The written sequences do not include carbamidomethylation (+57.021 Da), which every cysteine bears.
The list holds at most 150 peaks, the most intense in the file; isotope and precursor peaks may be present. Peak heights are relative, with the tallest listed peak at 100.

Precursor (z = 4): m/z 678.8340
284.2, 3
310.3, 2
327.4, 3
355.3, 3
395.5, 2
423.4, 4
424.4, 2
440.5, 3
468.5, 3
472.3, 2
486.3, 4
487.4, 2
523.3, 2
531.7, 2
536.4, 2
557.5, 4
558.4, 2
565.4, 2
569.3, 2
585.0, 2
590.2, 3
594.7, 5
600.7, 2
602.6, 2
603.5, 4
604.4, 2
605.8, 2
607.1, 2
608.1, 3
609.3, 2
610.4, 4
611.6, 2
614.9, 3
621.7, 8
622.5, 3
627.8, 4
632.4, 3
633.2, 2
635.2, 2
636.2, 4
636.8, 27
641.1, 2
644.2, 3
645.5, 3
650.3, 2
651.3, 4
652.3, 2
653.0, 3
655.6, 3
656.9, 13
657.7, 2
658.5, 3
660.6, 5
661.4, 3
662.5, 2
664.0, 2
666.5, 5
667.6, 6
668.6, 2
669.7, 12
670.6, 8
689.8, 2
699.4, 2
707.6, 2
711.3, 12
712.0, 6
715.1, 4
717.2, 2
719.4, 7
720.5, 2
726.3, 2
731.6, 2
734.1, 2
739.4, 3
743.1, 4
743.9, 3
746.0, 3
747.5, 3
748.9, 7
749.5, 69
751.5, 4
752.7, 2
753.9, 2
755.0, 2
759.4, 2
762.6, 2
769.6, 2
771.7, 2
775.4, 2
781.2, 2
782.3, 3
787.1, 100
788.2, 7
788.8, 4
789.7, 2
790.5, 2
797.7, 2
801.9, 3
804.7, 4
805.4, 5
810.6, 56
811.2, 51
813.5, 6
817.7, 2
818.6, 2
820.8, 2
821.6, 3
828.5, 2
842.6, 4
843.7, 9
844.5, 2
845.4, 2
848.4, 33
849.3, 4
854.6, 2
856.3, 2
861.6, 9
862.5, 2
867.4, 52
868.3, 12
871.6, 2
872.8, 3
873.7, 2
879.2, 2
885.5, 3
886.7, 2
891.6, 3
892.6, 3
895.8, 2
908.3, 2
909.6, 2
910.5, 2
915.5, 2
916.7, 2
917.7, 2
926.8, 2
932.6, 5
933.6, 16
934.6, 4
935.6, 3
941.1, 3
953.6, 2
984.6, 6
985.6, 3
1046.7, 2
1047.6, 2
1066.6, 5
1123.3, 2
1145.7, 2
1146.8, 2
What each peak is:
284.2: b_3
355.3: b_4
656.9: y_16 3+
711.3: y_17 3+
719.4: y_6
720.5: y_6 M+1
749.5: y_12 2+
787.1: y_19 3+
810.6: y_20 3+
811.2: b_14 2+
848.4: y_21 3+
867.4: y_22 3+ or b_15-H2O 2+
933.6: b_16 2+
Likeliest peptide: LGLALNYSVFHYEIMNKPDEACK 99%
Molecular formula: C122H186N30O36S2
Monoisotopic mass: 2711.3087 Da
Bonds covered: 9 of 22

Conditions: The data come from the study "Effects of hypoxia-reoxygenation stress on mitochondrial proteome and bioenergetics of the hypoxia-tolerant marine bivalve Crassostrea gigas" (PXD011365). Sampled organism(s): Magallana gigas. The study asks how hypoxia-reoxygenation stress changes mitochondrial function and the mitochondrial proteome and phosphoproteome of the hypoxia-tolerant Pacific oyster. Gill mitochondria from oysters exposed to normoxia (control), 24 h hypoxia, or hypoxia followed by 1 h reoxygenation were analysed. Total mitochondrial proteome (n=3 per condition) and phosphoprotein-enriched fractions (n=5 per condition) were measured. Recorded for this sample: material: gill mitochondria; extract: phosphoprotein-enriched mitochondrial proteins. Protease for the digest: trypsin. Fragment m/z values are accurate only to about 0.5.